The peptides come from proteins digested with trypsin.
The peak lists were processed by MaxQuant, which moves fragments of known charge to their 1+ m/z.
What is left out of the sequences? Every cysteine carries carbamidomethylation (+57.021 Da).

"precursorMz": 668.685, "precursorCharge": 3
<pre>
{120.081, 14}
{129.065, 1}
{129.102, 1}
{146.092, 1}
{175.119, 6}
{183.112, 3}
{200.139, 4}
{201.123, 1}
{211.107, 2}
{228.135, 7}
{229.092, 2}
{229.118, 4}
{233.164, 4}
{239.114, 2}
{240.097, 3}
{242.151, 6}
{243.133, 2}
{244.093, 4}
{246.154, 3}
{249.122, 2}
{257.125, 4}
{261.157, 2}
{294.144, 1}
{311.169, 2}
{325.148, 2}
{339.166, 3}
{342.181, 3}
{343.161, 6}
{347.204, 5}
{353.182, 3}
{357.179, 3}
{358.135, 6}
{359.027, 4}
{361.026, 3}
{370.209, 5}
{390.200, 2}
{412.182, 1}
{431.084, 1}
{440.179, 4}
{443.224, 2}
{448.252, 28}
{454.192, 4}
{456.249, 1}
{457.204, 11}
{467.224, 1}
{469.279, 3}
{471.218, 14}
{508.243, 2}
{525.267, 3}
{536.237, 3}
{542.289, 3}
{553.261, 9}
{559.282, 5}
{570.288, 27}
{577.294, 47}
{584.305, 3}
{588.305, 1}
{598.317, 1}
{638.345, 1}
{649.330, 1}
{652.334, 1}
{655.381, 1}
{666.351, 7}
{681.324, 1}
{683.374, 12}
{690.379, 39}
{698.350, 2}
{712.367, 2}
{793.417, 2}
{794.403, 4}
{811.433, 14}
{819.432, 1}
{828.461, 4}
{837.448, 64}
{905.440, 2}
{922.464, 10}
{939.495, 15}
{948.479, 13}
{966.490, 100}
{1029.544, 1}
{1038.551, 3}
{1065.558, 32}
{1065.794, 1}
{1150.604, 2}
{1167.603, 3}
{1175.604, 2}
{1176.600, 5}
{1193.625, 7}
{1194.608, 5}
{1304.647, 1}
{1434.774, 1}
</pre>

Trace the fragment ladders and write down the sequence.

Precursor m/z 668.685, charge 3+, neutral mass 2003.033 Da.

y ladder as read from the C-terminus, with water plus a proton (19.018) as the base:
y1 175.119: +156.101 = R
y2 246.154: +71.035 = A
y3 347.204: +101.050 = T
y4 448.252: +101.048 = T
y5 577.294: +129.042 = E
y6 690.379: +113.085 = L/I
y7 837.448: +147.069 = F
y8 966.490: +129.042 = E
y9 1065.558: +99.068 = V
y10 1193.625: +128.067 = Q
y12 1434.774: +241.149 = possibly L/I + Q (order not shown)
Whole peptide (MH+) minus the last y ion: 569.27 = a gap, not read here

b ions, from the N-terminus, starting at a proton (1.007):
b2 228.135: +227.128 = possibly A + R, or L/I + N, or Q + V (order not shown)
b3 342.181: +114.046 = N
b4 471.218: +129.037 = E
b5 570.288: +99.070 = V
b6 683.374: +113.086 = L/I
b7 811.433: +128.059 = Q
b8 939.495: +128.062 = Q
b9 1038.551: +99.056 = V
b10 1167.603: +129.052 = E

The steps fix <227.128>NEVLQQVEFLETTAR, where a mass stands for residues that they leave open. Mass does not tell L from I, so L stands for either.

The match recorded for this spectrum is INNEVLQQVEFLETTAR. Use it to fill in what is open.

227.128 Da is IN, whose residues add up to 227.127.
Total: 2003.032 Da calculated, 2003.033 Da from the precursor.

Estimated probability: 99%
Fragment ions:
m/z 966.490: y8
m/z 837.448: y7
m/z 577.294: y5
m/z 690.379: y6
m/z 1065.558: y9
m/z 448.252: y4
m/z 570.288: b5
m/z 939.495: b8
m/z 120.081: immonium F
m/z 471.218: b4
m/z 811.433: b7
m/z 948.479: y8-H2O
m/z 683.374: b6
m/z 457.204: int(NNEV)
m/z 922.464: b8-NH3
m/z 553.261: b5-NH3
m/z 1193.625: y10
m/z 228.135: b2
m/z 666.351: b6-NH3
m/z 242.151: int(LQ)
m/z 175.119: y1
m/z 343.161: int(NEV)
m/z 358.135: int(NNE)
m/z 1176.600: y10-NH3
m/z 347.204: y3
m/z 559.282: y5-H2O
m/z 370.209: int(LQQ)
m/z 257.125: int(QQ)
m/z 229.118: int(EV)
m/z 794.403: b7-NH3
m/z 454.192: b4-NH3
m/z 200.139: a2
m/z 244.093: int(NE)
m/z 1038.551: b9
m/z 339.166: int(QVE-H2O)
m/z 342.181: b3
m/z 246.154: y2
m/z 1167.603: b10
m/z 357.179: int(QVE)
m/z 469.279: int(VLQQ)
m/z 211.107: b2-NH3
m/z 793.417: b7-H2O
m/z 243.133: int(LE)
m/z 390.200: int(EFL)
m/z 229.092: int(NN)
m/z 443.224: a4
m/z 1175.604: y10-H2O
m/z 325.148: b3-NH3
m/z 201.123: int(EV-CO)
m/z 819.432: y7-H2O
m/z 1434.774: y12
m/z 652.334: y11-H2O++
m/z 588.305: y10-H2O++
m/z 456.249: int(NEVL)
m/z 655.381: a6
m/z 1304.647: y11-NH3